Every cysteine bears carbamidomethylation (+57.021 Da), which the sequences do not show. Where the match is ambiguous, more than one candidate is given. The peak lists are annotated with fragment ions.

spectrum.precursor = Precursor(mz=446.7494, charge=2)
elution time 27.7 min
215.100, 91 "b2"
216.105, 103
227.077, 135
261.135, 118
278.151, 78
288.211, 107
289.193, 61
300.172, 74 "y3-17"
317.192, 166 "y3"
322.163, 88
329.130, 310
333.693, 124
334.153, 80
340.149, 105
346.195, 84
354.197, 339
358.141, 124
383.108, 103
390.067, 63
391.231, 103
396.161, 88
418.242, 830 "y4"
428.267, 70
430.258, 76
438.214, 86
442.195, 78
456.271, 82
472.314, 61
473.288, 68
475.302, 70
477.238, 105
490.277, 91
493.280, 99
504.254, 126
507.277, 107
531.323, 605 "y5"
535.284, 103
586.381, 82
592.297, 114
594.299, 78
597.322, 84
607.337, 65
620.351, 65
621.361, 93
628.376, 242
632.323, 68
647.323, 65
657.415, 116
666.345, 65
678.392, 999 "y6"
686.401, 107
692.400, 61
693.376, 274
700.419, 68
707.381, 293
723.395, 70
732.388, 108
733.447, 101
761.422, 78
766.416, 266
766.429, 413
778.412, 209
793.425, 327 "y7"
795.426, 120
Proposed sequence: VDFITAAR - confident
Matched intensity: 31%; Cleavages seen: 5 of 7; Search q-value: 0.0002; Source protein: Peptidoglycan-binding protein (BruAb2_0410, Q578U5); Protein positions: 507-514; Protein's organism: Brucella abortus; Precursor neutral mass: 891.484 Da; Order taken from the database: A6-R8

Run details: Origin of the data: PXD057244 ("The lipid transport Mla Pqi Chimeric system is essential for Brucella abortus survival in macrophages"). Species of origin: Brucella abortus. Digestion was done with trypsin. Mass spectrometer used: timsTOF Pro.